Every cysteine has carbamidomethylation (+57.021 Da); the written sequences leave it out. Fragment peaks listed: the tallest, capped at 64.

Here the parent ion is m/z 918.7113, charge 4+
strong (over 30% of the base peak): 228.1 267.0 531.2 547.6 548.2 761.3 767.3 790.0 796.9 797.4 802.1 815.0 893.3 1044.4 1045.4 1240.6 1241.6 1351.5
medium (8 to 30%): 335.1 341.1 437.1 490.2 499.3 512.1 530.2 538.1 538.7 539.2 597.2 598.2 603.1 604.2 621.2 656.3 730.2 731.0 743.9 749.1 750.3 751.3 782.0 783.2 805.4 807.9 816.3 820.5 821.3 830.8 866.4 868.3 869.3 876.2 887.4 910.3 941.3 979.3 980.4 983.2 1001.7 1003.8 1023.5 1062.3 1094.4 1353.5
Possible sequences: {"EHAVTTQVNNVVGTLNILYAM[Oxidation]KEDFPDCHLVK": "90%"}
Modifications: oxidation on M21; Molecular formula: C161H255N43O51S2; Theoretical neutral mass: 3670.8124 Da; Error: +1.0 ppm; Share of listed intensity explained: 21%; Bond coverage: 10 of 31; Source protein: UDP-sulfoquinovose synthase (Tery_0398, Q119G0); Protein positions: 110-141; Taxon: Trichodesmium erythraeum
Ion assignments:
228.1,y2-H2O
267.0,b2
437.1,b4
538.1,b5
547.6,b10^2+
597.2,b11^2+
621.2,b6-H2O
656.3,y5
767.3,b7
805.4,b22^3+
866.4,b8
868.3,y7
1094.4,b10
1240.6,y21^2+

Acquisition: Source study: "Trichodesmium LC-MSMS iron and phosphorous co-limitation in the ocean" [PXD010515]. The sample comes from Trichodesmium erythraeum IMS101. Sample details: strain: IMS101. Protein digestion was performed with trypsin. Acquisition instrument: Orbitrap Fusion. The fragment scans are low resolution (about ±0.5 m/z).